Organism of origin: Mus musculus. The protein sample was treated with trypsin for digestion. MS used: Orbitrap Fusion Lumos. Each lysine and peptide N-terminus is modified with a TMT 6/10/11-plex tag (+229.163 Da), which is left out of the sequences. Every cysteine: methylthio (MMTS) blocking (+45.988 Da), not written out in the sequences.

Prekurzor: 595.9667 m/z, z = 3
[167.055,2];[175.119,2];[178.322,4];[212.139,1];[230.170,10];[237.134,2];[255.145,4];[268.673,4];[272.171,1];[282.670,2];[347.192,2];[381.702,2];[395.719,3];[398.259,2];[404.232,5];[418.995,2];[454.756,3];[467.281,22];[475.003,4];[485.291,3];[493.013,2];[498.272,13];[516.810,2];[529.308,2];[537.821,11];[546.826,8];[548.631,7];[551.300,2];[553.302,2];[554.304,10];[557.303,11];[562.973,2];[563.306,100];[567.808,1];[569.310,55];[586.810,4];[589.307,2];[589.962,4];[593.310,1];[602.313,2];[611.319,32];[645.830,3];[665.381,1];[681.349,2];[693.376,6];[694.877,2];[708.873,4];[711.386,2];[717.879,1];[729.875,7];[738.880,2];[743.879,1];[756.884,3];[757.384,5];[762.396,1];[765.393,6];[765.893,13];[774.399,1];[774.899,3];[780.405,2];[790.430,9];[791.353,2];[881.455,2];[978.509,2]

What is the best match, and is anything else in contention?
PAS(ph)PESTPRPGQPR
ID confidence: 0.99

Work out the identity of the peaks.
  563.306 precursor-H3PO4+++
  611.319 y11++
  467.281 b3-H3PO4
  498.272 y9++
  554.304 y5
  230.170 tag ion
  790.430 y7-NH3
  693.376 b5-H3PO4
  404.232 y7++
  708.873 b12-H3PO4++
  589.962 precursor-H2O+++
  255.145 y2-NH3
  395.719 y7-NH3++
  645.830 y12-H3PO4++
  454.756 y8++
  398.259 b2
  978.509 b8-H3PO4
  175.119 y1
  780.405 b6-H3PO4
  602.313 y11-H2O++
  347.192 y6-NH3++
  791.353 b5
  681.349 y13-H3PO4++
  881.455 b7-H3PO4
  272.171 y2
  567.808 b9-H3PO4++

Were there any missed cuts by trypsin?
It has none.